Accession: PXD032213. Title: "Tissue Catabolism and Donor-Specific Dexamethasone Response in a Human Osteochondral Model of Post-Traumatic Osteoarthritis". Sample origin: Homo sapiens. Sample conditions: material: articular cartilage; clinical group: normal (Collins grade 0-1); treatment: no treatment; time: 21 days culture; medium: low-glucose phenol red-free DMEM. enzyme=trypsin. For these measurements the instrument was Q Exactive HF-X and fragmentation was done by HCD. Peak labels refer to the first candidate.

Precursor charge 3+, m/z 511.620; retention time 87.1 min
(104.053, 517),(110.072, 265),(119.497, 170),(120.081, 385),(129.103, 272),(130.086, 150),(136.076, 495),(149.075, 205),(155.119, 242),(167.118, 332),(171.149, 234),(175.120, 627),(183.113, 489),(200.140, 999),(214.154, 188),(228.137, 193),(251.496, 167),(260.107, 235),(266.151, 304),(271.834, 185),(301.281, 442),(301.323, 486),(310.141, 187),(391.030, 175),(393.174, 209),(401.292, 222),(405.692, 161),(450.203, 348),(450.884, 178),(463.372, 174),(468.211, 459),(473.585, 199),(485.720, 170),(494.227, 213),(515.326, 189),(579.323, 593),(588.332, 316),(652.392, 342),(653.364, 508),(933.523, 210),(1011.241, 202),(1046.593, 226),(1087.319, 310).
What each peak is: 175.12 [y(1) +R] | 401.29 [y(3) +IL] | 515.33 [y(4) +N] | 652.39 [y(5) +H] | 933.52 [y(8) +N(-nh3)LA] | 1046.59 [y(9) +L] | 653.36 [y(11)++ +MQ] | 228.14 [b(2) +NL] | 579.32 [y(10)-NH3++] | 200.14 [a(2)] | 104.05 [immonium M] | 110.07 [immonium H]
Candidate sequences:
* NLMQLN(-nh3)LAHNILR (confidence 0.60)
* NLMQ(-nh3)LNLAHNILR (confidence 0.10)
* something unlisted (confidence 0.30)
Measured neutral mass: 1531.838 Da